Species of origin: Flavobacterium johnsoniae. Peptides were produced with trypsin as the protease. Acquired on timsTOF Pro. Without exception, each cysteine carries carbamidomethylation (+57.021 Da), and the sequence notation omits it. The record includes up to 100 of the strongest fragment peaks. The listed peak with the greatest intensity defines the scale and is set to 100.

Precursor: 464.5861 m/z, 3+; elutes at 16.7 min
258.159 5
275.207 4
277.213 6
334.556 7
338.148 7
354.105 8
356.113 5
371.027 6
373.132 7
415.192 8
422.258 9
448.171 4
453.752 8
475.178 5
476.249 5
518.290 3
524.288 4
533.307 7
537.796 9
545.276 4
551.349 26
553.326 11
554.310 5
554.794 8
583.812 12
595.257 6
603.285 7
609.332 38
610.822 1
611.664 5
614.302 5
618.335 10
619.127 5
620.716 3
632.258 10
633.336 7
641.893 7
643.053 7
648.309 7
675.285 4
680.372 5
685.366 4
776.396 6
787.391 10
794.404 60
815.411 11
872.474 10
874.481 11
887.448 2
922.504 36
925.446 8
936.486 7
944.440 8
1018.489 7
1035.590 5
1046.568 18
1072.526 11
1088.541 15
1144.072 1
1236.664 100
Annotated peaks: y2 275.21; y5 680.37; y6 794.40; y7 922.50; y8 1035.59; y8 2+ 518.29; y10 2+ 618.34; y4-H2O 533.31; y6-H2O 776.40; y10-H2O 2+ 609.33
Peptide: GVEAIKNEEFKK
Confidence: 99%
Molecular formula: C62H102N16O20; Calculated mass: 1390.7456 Da; Matched intensity: 27%; From protein: isochorismate synthase (Fjoh_4718, A5FAP5); Organism: Flavobacterium johnsoniae; Residues whose order the peaks leave open: G1-V2, E3-A4, E8-F10